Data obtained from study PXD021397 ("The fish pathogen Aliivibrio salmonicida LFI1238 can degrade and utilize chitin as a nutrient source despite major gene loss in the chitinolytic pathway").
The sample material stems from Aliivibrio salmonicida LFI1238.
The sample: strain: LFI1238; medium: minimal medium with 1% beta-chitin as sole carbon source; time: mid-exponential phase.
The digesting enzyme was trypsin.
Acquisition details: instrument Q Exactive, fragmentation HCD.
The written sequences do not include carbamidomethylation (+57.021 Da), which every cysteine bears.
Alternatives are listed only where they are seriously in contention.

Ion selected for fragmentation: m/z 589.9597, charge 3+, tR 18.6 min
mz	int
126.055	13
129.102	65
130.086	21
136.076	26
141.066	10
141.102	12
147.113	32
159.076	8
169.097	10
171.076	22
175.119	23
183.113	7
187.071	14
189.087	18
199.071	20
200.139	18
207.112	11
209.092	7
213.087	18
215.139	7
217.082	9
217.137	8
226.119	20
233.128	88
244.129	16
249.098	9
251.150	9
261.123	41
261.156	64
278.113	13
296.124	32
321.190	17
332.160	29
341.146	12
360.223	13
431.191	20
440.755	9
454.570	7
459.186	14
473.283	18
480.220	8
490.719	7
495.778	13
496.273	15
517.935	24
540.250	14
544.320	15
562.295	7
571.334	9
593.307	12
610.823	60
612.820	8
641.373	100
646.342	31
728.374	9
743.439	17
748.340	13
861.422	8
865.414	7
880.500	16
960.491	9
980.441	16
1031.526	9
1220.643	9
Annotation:
147.113,y1 +K
261.156,y2 +N
360.223,y3 +V
743.439,y7
880.500,y8 +H
440.755,y8²⁺
562.295,y10²⁺ +DQ
1220.643,y11 +P
610.823,y11²⁺
646.342,y12²⁺ +A
517.935,y14³⁺ +PY
217.082,b2 +ES
129.102,y1-H2O
130.086,y1-NH3
244.129,y2-NH3
496.273,y9-NH3²⁺
199.071,b2-H2O
296.124,b3-H2O
459.186,b4-H2O
189.087,a2
332.160,int. PYA
341.146,int. PDQ
136.076,imm(Y)
Proposed peptides:
* ESPYAPDQHGNVLVNK, firm
Modified residues: none | Formula: C77H118N22O26 | Monoisotopic mass: 1766.8588 Da | Error: -0.8 ppm | Share of listed intensity explained: 45% | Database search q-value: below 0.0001 | Taxon: Aliivibrio salmonicida | Stretches of unproven order: E1-S2, P3-Y4, D7-Q8, G10-L13